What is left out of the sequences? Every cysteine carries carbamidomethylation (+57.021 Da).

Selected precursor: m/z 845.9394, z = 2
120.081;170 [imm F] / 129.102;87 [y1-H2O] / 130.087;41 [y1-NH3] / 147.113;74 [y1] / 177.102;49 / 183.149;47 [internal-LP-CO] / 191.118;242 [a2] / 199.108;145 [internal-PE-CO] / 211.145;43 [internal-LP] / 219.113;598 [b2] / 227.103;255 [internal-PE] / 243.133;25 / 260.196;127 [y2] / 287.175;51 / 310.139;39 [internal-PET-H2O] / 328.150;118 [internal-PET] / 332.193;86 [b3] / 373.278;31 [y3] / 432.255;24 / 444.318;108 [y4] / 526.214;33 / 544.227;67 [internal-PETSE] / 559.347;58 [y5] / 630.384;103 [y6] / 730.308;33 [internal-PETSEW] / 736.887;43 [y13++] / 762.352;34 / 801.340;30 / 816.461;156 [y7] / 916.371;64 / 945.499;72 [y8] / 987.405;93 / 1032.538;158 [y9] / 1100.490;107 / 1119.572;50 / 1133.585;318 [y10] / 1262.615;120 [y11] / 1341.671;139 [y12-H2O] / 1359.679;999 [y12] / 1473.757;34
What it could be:
1. FALPETSEWADAILK, 0.99
Calculated monoisotopic mass: 1689.8614 Da
Share of listed intensity explained: 88%
Cleavages seen: 13 of 14
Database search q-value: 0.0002
Protein match: 5'-deoxynucleotidase (BJF96_g3572, A0AA44WLL8)
Position in protein: 225-239
Taxon: Verticillium dahliae
Measured neutral mass: 1689.864 Da
Order taken from the database: F1-A2

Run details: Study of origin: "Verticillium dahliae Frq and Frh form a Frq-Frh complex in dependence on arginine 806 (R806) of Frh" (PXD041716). Taxonomy: Verticillium dahliae JR2. Mycelia grown 2 days in simulated xylem medium in light; GFP-trap pull-down; chloroform-methanol extraction; trypsin digestion with RapiGest; StageTip cleanup; LC-MS/MS on Q Exactive HF (HCD); MaxQuant/Perseus label-free analysis. Sample conditions: strain: JR2; material: mycelium; medium: simulated xylem medium; time: 2 days; extract: GFP pull-down eluate. The sample was digested using trypsin. What were the spectra measured on? Q Exactive HF. Where isotope peaks gave a fragment's charge, it was converted to its singly charged m/z.